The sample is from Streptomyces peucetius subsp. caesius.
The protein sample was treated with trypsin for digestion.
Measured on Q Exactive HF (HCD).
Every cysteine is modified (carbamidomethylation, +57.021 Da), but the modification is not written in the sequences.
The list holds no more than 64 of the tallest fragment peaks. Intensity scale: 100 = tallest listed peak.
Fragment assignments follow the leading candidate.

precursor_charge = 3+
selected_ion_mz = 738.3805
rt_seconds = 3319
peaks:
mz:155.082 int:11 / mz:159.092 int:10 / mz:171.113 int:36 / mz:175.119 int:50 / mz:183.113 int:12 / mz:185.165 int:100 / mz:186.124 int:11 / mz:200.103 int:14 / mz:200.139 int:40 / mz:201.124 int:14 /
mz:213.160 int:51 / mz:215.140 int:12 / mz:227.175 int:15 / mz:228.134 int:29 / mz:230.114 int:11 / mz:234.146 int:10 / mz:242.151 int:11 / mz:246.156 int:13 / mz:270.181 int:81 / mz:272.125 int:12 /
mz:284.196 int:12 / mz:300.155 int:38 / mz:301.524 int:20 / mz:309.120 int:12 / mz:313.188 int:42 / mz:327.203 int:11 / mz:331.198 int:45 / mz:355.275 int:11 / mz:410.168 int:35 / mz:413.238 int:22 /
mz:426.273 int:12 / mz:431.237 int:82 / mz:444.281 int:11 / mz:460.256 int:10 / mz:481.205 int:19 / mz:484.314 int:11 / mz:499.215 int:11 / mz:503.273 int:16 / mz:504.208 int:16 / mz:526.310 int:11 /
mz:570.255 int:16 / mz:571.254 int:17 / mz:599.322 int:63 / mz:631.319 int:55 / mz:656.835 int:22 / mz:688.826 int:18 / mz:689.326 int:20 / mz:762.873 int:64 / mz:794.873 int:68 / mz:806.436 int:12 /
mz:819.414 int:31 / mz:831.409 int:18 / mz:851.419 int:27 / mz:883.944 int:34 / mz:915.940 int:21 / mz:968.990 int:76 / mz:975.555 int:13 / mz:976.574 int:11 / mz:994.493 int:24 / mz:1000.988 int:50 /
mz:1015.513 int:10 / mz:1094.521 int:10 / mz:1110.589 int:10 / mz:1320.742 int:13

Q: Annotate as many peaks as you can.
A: 175.119 [y1 +R] | 431.237 [y3 +QQ] | 631.319 [y10++] | 794.873 [y13++ +PDD] | 851.419 [y14++ +L] | 915.940 [y15++ +E] | 1000.988 [y17++ +GL] | 213.160 [b2 +VL] | 270.181 [b3 +G] | 599.322 [y10-CH4SO++] | 762.873 [y13-CH4SO++] | 819.414 [y14-CH4SO++] | 968.990 [y17-CH4SO++] | 185.165 [a2] | 284.196 [int(LGL)] | 300.155 [int(GLE)] | 413.238 [int(LGLE)]

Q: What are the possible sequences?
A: VLGLELPDDIREM[Oxidation]VADQQR, 99%

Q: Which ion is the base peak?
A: m/z 185.165 is due to a2, that is, the first 2 residues (VL), charge 1+, minus CO.

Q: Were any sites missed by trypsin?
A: 1, namely after R11.